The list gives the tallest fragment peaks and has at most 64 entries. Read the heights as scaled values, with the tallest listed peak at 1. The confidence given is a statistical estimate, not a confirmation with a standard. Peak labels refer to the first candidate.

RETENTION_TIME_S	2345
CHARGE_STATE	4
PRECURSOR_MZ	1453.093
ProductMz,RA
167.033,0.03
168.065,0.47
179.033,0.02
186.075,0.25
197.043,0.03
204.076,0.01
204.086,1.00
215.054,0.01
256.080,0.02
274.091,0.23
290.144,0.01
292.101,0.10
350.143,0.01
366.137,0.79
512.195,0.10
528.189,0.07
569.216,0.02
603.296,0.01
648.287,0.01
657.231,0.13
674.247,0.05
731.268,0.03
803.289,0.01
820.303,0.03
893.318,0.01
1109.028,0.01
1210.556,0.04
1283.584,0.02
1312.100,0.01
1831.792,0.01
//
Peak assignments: none made
ID: no reliable match

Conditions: Digest: trypsin. The method of fragmentation was HCD.